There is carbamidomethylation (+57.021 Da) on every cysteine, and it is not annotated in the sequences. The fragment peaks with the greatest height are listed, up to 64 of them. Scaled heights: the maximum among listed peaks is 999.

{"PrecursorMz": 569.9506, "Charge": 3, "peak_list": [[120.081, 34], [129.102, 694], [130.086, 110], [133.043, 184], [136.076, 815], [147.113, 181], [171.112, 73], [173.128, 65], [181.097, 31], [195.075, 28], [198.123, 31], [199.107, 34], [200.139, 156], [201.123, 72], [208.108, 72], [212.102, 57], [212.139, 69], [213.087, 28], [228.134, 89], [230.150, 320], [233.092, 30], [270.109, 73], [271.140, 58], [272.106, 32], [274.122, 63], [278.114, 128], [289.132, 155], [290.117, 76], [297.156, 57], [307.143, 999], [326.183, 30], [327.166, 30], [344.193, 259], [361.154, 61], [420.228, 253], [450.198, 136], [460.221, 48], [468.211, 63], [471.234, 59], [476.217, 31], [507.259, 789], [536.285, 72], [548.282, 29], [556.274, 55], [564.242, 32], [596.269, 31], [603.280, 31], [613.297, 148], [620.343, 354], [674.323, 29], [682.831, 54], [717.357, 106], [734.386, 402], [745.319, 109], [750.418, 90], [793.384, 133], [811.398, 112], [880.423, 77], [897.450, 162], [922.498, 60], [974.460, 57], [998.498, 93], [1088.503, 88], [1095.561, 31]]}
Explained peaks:
ion	m/z
y1	147.113
y2	307.143
y3	420.228
y4	507.259
y5	620.343
y6	734.386
y7	897.450
y8	998.498
y9	1095.561
y9++	548.282
y12++	682.831
b2	230.150
b3	344.193
b5	556.274
b6	613.297
b8	811.398
b9	974.460
b10	1088.503
y1-H2O	129.102
y1-NH3	130.086
y2-H2O	289.132
y2-NH3	290.117
y6-NH3	717.357
y7-NH3	880.423
y12-NH3++	674.323
b2-H2O	212.139
b3-H2O	326.183
b3-NH3	327.166
b6-NH3	596.269
b8-H2O	793.384
int. PT-CO	171.112
int. IS-CO	173.128
int. PT-H2O	181.097
int. PT	199.107
int. NI-CO	200.139
int. IS	201.123
int. NP	212.102
int. PN[Deamidated]	213.087
int. NI	228.134
int. PN[Deamidated]G	270.109
int. IC	274.122
int. YN	278.114
int. SIC	361.154
int. PN[Deamidated]GPT	468.211
int. PTYN	476.217
immonium C(cam)	133.043
immonium Y	136.076
Hits: {"TKNPN[Deamidated]GPTYNISICK": "99%"}
PTMs: deamidation on N5
Chemical formula: C73H118N20O25S
Calculated monoisotopic mass: 1706.8298 Da
Matched intensity: 89%
Cleavages seen: 12 of 14
Observed mass: 1706.830 Da
Order not fixed by the main ion series: T1-K2, P4-N5

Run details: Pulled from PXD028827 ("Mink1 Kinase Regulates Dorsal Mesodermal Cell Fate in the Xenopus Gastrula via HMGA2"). The sample material stems from Xenopus tropicalis. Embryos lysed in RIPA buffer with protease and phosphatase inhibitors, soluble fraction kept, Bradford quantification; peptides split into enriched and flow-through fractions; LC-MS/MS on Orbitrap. Experimental condition: material: whole embryo lysate, soluble fraction; genotype: mink1 crispant; treatment: Cas9 with mink1 sgRNA injection; time: stage 12. Mass spectrometer: LTQ Orbitrap Elite.